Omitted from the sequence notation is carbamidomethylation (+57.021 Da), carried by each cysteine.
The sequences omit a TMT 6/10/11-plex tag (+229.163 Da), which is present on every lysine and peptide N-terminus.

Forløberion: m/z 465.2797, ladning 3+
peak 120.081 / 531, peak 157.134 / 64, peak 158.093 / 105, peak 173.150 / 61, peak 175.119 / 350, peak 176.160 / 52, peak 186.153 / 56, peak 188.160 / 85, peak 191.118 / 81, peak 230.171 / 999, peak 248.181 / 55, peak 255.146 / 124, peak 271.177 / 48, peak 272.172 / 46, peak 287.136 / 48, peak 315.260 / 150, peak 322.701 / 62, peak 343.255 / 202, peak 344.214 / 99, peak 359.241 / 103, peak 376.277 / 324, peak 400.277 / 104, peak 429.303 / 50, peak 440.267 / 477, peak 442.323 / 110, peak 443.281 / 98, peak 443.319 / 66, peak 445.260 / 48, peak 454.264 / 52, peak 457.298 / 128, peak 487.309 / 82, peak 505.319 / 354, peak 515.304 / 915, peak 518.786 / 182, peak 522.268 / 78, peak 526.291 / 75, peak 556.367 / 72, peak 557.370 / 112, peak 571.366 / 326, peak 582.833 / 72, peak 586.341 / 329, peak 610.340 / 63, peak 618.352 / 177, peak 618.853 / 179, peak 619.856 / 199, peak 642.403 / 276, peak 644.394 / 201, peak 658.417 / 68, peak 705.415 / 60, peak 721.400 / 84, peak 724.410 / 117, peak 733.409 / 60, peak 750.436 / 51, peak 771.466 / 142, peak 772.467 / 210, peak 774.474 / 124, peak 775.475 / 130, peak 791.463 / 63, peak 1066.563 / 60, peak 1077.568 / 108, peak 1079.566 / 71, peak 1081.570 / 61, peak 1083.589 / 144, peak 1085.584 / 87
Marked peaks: {"376.277": "y1", "505.319": "y2", "440.267": "y5^2+", "526.291": "y7^2+", "343.255": "b1", "400.277": "b2", "515.304": "b3", "586.341": "b4", "733.409": "b5", "445.260": "b6^2+", "644.394": "y3-17", "322.701": "y3-17^2+", "791.463": "y4-17", "315.260": "a1", "487.309": "a3", "705.415": "a5", "120.081": "F immonium", "230.171": "intact tag"}
What it could be:
1. IGDAFREK | 99%
Mods: only the fixed ones
Calculated mass: 1392.8131 Da
Explained intensity: 50%
Bonds covered: 7 of 7
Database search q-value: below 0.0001
Species: Mus musculus
Observed mass: 1392.817 Da

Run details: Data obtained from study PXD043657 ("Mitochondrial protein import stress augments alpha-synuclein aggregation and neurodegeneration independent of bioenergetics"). organism=Mus musculus. Conditions of this sample: material: spinal cord, Triton X-100 insoluble fraction; extract: 0.5% Triton X-100 insoluble fraction. Proteolysis was carried out with trypsin. Spectra from Orbitrap Fusion Lumos.